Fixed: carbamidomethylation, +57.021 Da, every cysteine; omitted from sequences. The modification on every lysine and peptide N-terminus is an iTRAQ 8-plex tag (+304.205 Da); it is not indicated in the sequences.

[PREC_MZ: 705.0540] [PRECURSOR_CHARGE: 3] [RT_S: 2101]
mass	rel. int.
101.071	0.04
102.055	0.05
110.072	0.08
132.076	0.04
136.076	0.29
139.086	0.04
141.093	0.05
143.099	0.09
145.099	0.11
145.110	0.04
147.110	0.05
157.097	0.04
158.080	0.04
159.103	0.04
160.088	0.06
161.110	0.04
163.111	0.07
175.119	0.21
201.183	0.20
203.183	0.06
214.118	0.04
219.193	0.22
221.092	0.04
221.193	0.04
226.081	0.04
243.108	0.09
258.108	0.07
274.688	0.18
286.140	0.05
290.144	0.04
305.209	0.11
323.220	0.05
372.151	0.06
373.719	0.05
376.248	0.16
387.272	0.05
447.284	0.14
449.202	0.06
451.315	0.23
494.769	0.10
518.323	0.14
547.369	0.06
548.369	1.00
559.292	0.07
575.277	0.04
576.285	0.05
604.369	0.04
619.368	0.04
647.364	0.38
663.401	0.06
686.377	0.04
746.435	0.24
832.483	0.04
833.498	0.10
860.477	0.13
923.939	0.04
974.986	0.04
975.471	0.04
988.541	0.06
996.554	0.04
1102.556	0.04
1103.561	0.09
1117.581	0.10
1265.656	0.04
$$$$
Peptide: AAAEVNQEYGLDPK (prob. 0.99)
PTMs: only the fixed ones; Molecular formula: C79[13C]14H149N23[15N]2O30; Precursor mass error: +4.2 ppm; Explained intensity: 62%; Protein: fumarate hydratase (C7M84_014327, A0A3R7MKT2); Residues: 92-105; Species: Penaeus vannamei; Observed mass: 2112.140 Da; Residues whose order the peaks leave open: G10-L11
Fragment matches:
mz,ion
101.07,imm(Q)
102.06,imm(E)
136.08,imm(Y)
214.12,internal-VN
221.09,internal-YG
243.11,internal-NQ
258.11,internal-QE
274.69,y2^2
286.14,internal-GLD
305.21,whole tag
372.15,internal-NQE
376.25,b1
447.28,b2
449.20,internal-YGLD
451.32,y1
518.32,b3
548.37,y2
619.37,a4
647.36,b4
663.40,y3
746.44,b5
832.48,a6
833.50,y5
860.48,b6
988.54,b7
996.55,y6
1117.58,b8

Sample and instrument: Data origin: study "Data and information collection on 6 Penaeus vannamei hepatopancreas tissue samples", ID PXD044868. The analysed material came from Penaeus vannamei. Digestion protease: trypsin. Note that the instrument was Q Exactive HF.